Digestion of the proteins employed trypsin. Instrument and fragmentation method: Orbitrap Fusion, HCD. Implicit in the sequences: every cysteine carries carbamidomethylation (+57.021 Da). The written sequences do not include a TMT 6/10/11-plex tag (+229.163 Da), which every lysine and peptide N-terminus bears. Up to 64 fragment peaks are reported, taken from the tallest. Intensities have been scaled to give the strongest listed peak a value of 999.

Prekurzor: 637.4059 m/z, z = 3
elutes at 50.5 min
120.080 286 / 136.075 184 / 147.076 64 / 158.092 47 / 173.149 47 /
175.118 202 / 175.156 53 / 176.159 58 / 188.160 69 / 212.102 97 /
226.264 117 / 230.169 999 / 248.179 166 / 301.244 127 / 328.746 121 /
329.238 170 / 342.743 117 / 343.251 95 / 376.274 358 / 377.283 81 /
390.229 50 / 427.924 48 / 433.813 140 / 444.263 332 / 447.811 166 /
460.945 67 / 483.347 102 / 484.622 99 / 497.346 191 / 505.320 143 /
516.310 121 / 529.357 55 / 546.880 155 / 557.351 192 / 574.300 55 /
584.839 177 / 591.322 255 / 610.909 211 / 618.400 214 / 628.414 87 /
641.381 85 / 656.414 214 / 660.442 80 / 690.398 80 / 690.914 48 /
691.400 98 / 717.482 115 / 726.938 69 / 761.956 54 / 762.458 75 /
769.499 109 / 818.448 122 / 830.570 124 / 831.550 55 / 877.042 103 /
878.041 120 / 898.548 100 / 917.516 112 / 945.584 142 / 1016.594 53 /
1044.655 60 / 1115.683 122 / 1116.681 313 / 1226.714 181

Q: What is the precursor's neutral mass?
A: By the relation M = (m/z − 1.00728) × 3, M is 1909.196 Da.

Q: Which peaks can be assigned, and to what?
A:
230.169: intact tag
120.080: Imm-F
591.322: y5
610.909: b7++
175.118: y1
497.346: b5++
1226.714: y11
447.811: b4++
546.880: b6++
818.448: y7
342.743: b2++
917.516: y8
690.398: y6
660.442: b8++
574.300: y5-NH3
1016.594: y9
158.092: y1-NH3

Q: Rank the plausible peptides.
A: PKPLVVQVPTFAR 99%

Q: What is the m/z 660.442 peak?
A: m/z 660.442 represents b8++, namely the first 8 residues (PKPLVVQV), charge 2+.

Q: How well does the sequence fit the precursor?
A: Calc. m/z 637.4046, error +2.1 ppm.

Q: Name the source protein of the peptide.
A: E3 SUMO-protein ligase CBX4 (CBX4, O00257), residues 76 to 88.

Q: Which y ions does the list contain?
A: y1, y5, y6, y7, y8, y9 and y11.